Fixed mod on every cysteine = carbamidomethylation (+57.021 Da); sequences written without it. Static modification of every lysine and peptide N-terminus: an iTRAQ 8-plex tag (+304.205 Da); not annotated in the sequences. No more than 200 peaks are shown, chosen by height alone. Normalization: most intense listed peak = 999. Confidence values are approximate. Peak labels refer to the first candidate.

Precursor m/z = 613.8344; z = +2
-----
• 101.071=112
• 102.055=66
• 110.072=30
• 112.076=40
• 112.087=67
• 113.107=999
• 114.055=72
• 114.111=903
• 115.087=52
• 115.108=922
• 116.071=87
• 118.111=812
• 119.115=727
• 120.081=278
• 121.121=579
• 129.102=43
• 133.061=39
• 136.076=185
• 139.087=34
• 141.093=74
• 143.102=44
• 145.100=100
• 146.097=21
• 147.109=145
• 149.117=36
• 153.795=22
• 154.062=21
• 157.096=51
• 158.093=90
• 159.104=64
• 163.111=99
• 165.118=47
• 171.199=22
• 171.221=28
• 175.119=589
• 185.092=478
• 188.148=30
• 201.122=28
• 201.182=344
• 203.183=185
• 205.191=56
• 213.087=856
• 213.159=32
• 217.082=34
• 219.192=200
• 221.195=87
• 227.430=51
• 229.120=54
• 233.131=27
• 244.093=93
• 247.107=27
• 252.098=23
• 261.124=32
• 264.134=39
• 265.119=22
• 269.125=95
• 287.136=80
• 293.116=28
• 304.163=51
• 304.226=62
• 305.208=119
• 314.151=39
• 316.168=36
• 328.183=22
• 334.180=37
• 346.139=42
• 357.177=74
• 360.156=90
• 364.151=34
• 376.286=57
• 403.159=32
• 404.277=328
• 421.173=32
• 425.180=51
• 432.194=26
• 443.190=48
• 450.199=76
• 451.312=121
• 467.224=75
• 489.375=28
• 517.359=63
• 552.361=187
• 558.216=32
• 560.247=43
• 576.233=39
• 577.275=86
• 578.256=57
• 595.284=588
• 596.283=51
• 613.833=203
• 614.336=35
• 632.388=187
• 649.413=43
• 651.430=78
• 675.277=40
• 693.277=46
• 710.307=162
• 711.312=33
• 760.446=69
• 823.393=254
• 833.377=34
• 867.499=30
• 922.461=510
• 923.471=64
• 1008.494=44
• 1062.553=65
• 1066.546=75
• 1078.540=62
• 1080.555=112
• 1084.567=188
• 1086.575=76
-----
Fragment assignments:
175.12 → y1
304.16 → y2
467.22 → y3
595.28 → y4
710.31 → y5
823.39 → y6
404.28 → b1
517.36 → b2
632.39 → b3
760.45 → b4
158.09 → y1-NH3
287.14 → y2-NH3
450.20 → y3-NH3
577.28 → y4-H2O
578.26 → y4-NH3
693.28 → y5-NH3
376.29 → a1
489.38 → a2
613.83 → prec++
357.18 → int(LDQ)
403.16 → int(QYE-H2O)
421.17 → int(QYE)
101.07 → imm Q
102.06 → imm E
112.09 → imm R-NH3
136.08 → imm Y
113.11 → reporter ion
114.11 → reporter ion
115.11 → reporter ion
118.11 → reporter ion
119.12 → reporter ion
121.12 → reporter ion
596.28 → y4 iso1
614.34 → prec++ iso1
711.31 → y5 iso1
Best candidate: VLDQYER (very high)
Chemical formula: C47[13C]7H87N14[15N]O17 | Calculated mass: 1225.6610 Da | Bonds covered: 6 of 6 | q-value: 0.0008 | From protein: Ubiquitin-like modifier-activating enzyme ATG7 (ATG7, A0A8C2RMP6) | Residues: 653-659 | Species: Capra hircus | Observed mass: 1225.654 Da

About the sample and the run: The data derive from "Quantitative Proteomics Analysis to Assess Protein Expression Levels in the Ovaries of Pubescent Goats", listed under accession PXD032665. Species of origin: Capra hircus. Recorded for this sample: strain: Anhui white goat; material: ovary; itraq mix: prepubertal and pubertal ovaries. The protease here was trypsin. Acquired on Q Exactive HF.